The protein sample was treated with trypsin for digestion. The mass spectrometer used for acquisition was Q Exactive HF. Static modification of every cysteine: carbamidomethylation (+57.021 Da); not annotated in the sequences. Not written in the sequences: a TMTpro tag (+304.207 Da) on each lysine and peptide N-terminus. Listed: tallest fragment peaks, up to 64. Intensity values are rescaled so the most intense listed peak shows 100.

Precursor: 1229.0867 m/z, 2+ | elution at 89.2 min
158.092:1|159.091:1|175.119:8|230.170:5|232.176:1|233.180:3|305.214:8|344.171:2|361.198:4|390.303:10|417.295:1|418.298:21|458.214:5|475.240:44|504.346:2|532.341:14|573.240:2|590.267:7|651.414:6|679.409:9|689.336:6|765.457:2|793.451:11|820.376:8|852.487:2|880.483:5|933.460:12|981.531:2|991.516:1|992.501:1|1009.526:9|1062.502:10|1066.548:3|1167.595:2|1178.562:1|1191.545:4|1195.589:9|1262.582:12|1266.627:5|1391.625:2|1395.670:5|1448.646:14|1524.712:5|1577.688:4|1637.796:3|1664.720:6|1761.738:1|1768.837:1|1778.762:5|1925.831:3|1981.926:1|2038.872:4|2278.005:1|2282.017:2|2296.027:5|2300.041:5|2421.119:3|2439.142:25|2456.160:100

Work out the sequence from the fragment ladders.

Since the precursor at m/z 1229.0867 has charge 2+, its neutral mass is 2456.159 Da.

The y series goes from the C-terminus, and its starting value is water plus a proton (19.018):
y1 175.119: +156.101 = R
y2 361.198: +186.079 = W
y3 475.240: +114.042 = N
y4 590.267: +115.027 = D
y5 689.336: +99.069 = V
y6 820.376: +131.040 = M
y7 933.460: +113.084 = L/I
y8 1062.502: +129.042 = E
y9 1191.545: +129.043 = E
y10 1262.582: +71.037 = A
y11 1391.625: +129.043 = E
y12 1448.646: +57.021 = G
y13 1577.688: +129.042 = E
y14 1664.720: +87.032 = S
y15 1778.762: +114.042 = N
y16 1925.831: +147.069 = F
Remainder from the last y ion to MH+: 531.34 = a gap, perhaps A + R, or L/I + N, or Q + V, after taking off the terminal +304.21

b ladder (N-terminus first), start = proton (1.007):
b1 418.298: +417.291 = L/I with the terminal +304.21
b2 532.341: +114.043 = N
b3 679.409: +147.068 = F
b4 793.451: +114.042 = N
b5 880.483: +87.032 = S
b6 1009.526: +129.043 = E
b7 1066.548: +57.022 = G
b8 1195.589: +129.041 = E
b9 1266.627: +71.038 = A
b10 1395.670: +129.043 = E
b11 1524.712: +129.042 = E
b12 1637.796: +113.084 = L/I
b13 1768.837: +131.041 = M

The matching peptide is LNFNSEGEAEELMVDNWR; 2456.160 Da is its calculated mass. The mass differences alone cannot distinguish L from I.

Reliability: firm
Peaks accounted for: 158.092 y1-NH3, 159.091 imm. W, 175.119 y1, 305.214 tag ion, 344.171 y2-NH3, 361.198 y2, 390.303 a1, 418.298 b1, 458.214 y3-NH3, 475.240 y3, 504.346 a2, 532.341 b2, 573.240 y4-NH3, 590.267 y4, 651.414 a3, 679.409 b3, 689.336 y5, 765.457 a4, 793.451 b4, 820.376 y6, 852.487 a5, 880.483 b5, 933.460 y7, 981.531 a6, 991.516 b6-H2O, 992.501 b6-NH3, 1009.526 b6, 1062.502 y8, 1066.548 b7, 1167.595 a8, 1178.562 b8-NH3, 1191.545 y9, 1195.589 b8, 1262.582 y10, 1266.627 b9, 1391.625 y11, 1395.670 b10, 1448.646 y12, 1524.712 b11, 1577.688 y13, 1637.796 b12, 1664.720 y14, 1761.738 y15-NH3, 1768.837 b13, 1778.762 y15, 1925.831 y16